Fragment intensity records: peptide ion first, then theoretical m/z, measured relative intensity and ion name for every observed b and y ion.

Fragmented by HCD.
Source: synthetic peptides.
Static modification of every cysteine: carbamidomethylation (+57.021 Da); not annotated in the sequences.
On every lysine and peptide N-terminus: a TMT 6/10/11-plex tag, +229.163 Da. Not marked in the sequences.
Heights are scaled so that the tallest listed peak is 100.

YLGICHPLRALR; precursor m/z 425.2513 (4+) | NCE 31
175.119 : 13 y1
288.184 : 4 y7+++
314.716 : 2 y5++
341.527 : 8 y8+++
359.240 : 4 y3
363.243 : 79 y6++
379.222 : 1 y9+++
393.234 : 39 b1
398.229 : 1 y10+++
431.772 : 51 y7++
506.318 : 22 b2
511.787 : 100 y8++
563.339 : 94 b3
568.329 : 11 y9++
596.840 : 24 y10++
653.382 : 4 y11++
676.423 : 23 b4
725.478 : 6 y6
836.454 : 9 b5

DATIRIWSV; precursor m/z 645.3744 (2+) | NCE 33
118.086 : 5 y1
205.118 : 37 y2
345.197 : 80 b1
391.198 : 17 y3
393.737 : 100 b5++
416.234 : 20 b2
450.279 : 25 b6++
504.282 : 2 y4
517.282 : 39 b3
543.319 : 52 b7++
586.835 : 67 b8++
630.366 : 48 b4
660.383 : 9 y5
773.467 : 8 y6
786.467 : 3 b5
874.515 : 14 y7
899.551 : 2 b6
945.552 : 51 y8

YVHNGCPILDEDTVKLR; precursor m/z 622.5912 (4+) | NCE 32
175.119 : 4 y1
315.184 : 17 b3++
372.206 : 24 b4++
393.234 : 4 b1
400.716 : 33 b5++
423.292 : 24 y5++
480.732 : 38 b6++
480.806 : 4 y6++
492.302 : 18 b2
509.970 : 15 y11+++
545.327 : 17 y7++
563.313 : 4 y12+++
585.800 : 4 b8++
602.840 : 15 y8++
629.361 : 14 b3
642.342 : 1 b9++
659.382 : 36 y9++
699.856 : 3 b10++
715.924 : 14 y10++
743.404 : 1 b4
764.451 : 100 y11++
800.425 : 3 b5
821.890 : 3 b12++
844.466 : 4 y12++
872.977 : 8 y13++
929.998 : 4 y14++
960.456 : 4 b6

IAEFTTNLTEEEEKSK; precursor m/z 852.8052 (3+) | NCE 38
343.254 : 100 b1
376.276 : 41 y1
410.786 : 30 y3++
414.291 : 56 b2
463.308 : 44 y2
475.308 : 23 y4++
539.829 : 23 y5++
543.334 : 86 b3
604.350 : 22 y6++
668.872 : 9 y7++
690.402 : 39 b4
719.396 : 14 y8++
775.938 : 9 y9++
791.450 : 26 b5
820.566 : 14 y3
832.959 : 6 y10++
883.483 : 7 y11++
892.498 : 14 b6
934.007 : 8 y12++
949.608 : 10 y4
1006.541 : 23 b7
1007.541 : 18 y13++
1047.554 : 5 b14++
1072.062 : 3 y14++
1078.651 : 10 y5
1091.070 : 3 b15++
1107.581 : 11 y15++
1119.625 : 8 b8
1207.693 : 9 y6
1220.672 : 3 b9
1336.736 : 7 y7
1349.715 : 2 b10
1437.784 : 9 y8
1478.758 : 2 b11
1550.868 : 2 y9
1664.911 : 1 y10

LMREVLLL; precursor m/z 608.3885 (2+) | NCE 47
132.102 : 17 y1
245.186 : 23 y2
343.254 : 69 b1
380.223 : 100 b4++
429.757 : 46 b5++
474.295 : 62 b2
486.299 : 23 b6++
542.841 : 4 b7++
586.381 : 2 y5
630.396 : 8 b3
759.438 : 17 b4
858.507 : 15 b5
873.523 : 12 y7
971.591 : 6 b6

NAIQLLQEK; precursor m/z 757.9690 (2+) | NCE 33
344.213 : 54 b1
376.276 : 77 y1
415.250 : 100 b2
505.318 : 49 y2
528.334 : 97 b3
633.377 : 69 y3
656.393 : 92 b4
746.461 : 79 y4
769.477 : 77 b5
859.545 : 56 y5
882.561 : 56 b6
987.604 : 69 y6
1010.620 : 31 b7
1100.688 : 41 y7
1139.662 : 31 b8
1171.725 : 31 y8

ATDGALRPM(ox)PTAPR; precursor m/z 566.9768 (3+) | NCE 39
175.119 : 42 y1
271.158 : 11 y5++
272.172 : 19 y2
301.207 : 17 b1
343.209 : 19 y3
393.202 : 11 y7++
402.255 : 8 b2
457.766 : 61 b7++
517.282 : 100 b3
541.309 : 67 y5
574.303 : 28 b4
579.811 : 14 b9++
591.824 : 36 y11++
645.341 : 83 b5
678.861 : 11 b11++
699.862 : 6 y13++
714.379 : 17 b12++
758.425 : 25 b6
785.397 : 17 y7